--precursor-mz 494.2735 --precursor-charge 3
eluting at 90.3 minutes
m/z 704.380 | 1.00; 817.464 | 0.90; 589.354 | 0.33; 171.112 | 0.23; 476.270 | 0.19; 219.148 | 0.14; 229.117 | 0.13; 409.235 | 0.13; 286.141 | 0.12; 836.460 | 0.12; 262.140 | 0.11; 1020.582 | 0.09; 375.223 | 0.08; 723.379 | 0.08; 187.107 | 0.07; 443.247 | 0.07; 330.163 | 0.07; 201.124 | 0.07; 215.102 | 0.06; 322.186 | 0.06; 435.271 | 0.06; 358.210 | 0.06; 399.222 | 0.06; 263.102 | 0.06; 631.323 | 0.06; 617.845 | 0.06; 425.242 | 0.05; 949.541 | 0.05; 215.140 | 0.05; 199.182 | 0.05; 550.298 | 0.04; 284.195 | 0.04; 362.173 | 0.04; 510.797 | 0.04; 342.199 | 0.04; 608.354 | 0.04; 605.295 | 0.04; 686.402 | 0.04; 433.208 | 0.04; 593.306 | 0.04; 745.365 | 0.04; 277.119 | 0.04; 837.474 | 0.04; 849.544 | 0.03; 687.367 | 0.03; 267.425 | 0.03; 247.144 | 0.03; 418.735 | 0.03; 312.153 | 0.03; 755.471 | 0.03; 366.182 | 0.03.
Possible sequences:
1. VFDVALLDLHNPK (0.90)
Elemental formula: C69H109N17O19
Precursor error: -6.7 ppm
Bond coverage: 8 of 12
Organism: Cricetulus griseus
Observed mass: 1479.799 Da
Peptide ends: one end was not made by the enzyme
Stretches of unproven order: V1-F2, L9-H10, N11-K13
Peak annotations: 358.210 (y3) | 608.354 (y5) | 723.379 (y6) | 836.460 (y7) | 418.735 (y7 2+) | 949.541 (y8) | 1020.582 (y9) | 510.797 (y9 2+) | 617.845 (y11 2+) | 247.144 (b2) | 362.173 (b3) | 219.148 (a2)

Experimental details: The sample under study is from Cricetulus griseus. The sample: strain: CHO-K1 (monoclonal antibody producing); material: cells; medium: SFM-II; treatment: 37 °C (no shift). Protease used: trypsin. MS2 spectra: HCD, acquired on Orbitrap Eclipse.